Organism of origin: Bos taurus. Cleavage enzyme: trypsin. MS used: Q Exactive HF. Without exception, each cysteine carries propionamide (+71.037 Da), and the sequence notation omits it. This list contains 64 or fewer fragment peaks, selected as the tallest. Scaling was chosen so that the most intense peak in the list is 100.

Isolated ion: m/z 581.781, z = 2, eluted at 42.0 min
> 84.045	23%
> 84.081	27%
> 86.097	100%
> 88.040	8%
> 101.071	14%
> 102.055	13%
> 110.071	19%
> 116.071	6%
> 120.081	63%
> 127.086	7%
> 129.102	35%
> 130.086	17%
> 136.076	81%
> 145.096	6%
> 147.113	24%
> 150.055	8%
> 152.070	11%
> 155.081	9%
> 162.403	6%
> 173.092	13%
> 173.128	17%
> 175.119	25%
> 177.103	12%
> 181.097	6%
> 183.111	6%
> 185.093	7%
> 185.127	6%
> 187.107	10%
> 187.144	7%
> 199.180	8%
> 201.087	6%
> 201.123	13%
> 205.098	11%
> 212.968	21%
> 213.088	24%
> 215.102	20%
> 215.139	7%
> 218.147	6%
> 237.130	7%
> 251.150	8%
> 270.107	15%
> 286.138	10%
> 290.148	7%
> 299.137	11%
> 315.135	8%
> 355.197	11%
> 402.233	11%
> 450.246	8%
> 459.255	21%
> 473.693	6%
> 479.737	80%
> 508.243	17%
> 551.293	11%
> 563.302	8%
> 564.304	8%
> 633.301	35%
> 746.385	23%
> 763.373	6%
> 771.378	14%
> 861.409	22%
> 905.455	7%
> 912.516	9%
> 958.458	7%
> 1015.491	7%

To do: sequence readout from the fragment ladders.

With a charge of 2+, the precursor at m/z 581.781 amounts to 1161.547 Da as a neutral molecule.

Starting from water plus a proton (19.018), the y series reads from the C-terminus:
y1 147.113: +128.095 = K
y ion 402.233: +255.120 = a stretch of undetermined residues
y ion 459.255: +57.022 = G
y ion 633.301: +174.046 = C(+71.04)
y ion 746.385: +113.084 = L/I
y ion 861.409: +115.024 = D
y ion 958.458: +97.049 = P
y ion 1015.491: +57.033 = G
Last y ion to whole peptide (MH+): 147.06 = F

Putting the steps together: FGPDLCG[gap 255.120]K. This is not a full sequence. L is written for L/I.

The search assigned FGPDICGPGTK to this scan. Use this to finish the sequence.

PGT weighs 255.122, for the gap of 255.120.
Its calculated mass is 1161.549 Da, and the precursor gives 1161.547.

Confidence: 99%
Peak assignments: 86.097 = imm. L/I; 479.737 = y9 2+; 120.081 = imm. F; 129.102 = y1-H2O; 633.301 = y6; 84.081 = imm. K-NH3; 213.088 = internal PD; 147.113 = y1; 746.385 = y7; 861.409 = y8; 459.255 = y5; 508.243 = y10 2+; 130.086 = y1-NH3; 270.107 = internal GPD; 177.103 = a2; 402.233 = y4; 205.098 = b2; 155.081 = internal GP; 88.040 = imm. D; 127.086 = internal GP-CO; 1015.491 = y10; 958.458 = y9; 185.093 = internal PD-CO